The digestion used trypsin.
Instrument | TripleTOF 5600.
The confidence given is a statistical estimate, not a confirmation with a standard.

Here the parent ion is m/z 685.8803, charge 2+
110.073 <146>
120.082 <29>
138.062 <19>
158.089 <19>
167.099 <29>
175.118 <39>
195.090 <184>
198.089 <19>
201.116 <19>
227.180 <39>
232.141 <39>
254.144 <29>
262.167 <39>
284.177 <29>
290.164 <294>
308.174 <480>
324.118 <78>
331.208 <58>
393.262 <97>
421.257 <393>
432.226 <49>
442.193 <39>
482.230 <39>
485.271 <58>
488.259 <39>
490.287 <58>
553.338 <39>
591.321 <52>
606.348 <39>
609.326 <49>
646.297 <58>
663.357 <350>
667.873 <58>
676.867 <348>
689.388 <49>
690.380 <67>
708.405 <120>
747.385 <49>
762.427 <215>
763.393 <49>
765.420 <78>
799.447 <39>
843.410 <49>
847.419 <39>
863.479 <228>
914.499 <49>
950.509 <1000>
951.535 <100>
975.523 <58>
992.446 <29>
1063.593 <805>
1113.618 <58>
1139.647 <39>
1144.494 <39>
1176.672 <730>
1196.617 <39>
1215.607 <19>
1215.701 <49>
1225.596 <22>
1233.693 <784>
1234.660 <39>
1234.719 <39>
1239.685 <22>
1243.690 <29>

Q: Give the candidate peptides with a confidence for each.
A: HGLLSTVGFQVGR
Probability correct: 0.99

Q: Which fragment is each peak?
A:
110.073: imm H
120.082: imm F
158.089: y1-NH3
167.099: a2
175.118: y1
195.090: b2
227.180: LL internal
232.141: y2
290.164: b3-H2O
308.174: b3
331.208: y3
393.262: a4
421.257: b4
432.226: VGFQ internal
490.287: b5-H2O
591.321: b6-H2O
606.348: y5
609.326: b6
663.357: y6
676.867: precursor-H2O²⁺
690.380: b7-H2O
708.405: b7
762.427: y7
765.420: b8
863.479: y8
950.509: y9
1063.593: y10
1139.647: b11
1176.672: y11
1196.617: b12
1215.701: y12-H2O
1233.693: y12

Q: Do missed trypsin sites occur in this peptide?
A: Count: 0.